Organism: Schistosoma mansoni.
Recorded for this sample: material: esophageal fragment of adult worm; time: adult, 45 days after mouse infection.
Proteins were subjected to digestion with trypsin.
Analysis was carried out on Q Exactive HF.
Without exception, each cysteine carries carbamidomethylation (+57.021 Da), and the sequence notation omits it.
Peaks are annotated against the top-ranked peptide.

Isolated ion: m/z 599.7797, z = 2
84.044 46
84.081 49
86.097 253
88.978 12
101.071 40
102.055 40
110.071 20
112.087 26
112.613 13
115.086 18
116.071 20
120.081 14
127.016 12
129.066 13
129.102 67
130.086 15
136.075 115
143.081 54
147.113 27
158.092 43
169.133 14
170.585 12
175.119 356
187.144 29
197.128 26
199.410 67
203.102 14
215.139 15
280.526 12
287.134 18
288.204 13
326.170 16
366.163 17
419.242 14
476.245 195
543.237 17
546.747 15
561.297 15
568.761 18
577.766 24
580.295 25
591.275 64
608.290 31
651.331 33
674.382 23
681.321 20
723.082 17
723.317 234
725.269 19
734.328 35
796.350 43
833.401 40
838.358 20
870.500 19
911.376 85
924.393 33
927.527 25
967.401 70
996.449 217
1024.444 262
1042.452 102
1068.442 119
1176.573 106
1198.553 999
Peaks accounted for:
175.119: y1
476.245: y4
591.275: y5
833.401: y7
543.237: y9++
215.139: b2
366.163: b3
608.290: b5
723.317: b6
1024.444: b9
158.092: y1-NH3
287.134: y2-NH3
967.401: y8-NH3
1068.442: y9-NH3
197.128: b2-H2O
187.144: a2
580.295: a5
996.449: a9
1198.553: precursor
84.044: Imm-E-H2O
86.097: Imm-L/I
102.055: Imm-E
112.087: Imm-R-NH3
Peptide call: ITELEDTAER, carrying a sodium ion in place of a proton (+21.982 Da) at an undetermined site 90%
Neutral mass: 1197.545 Da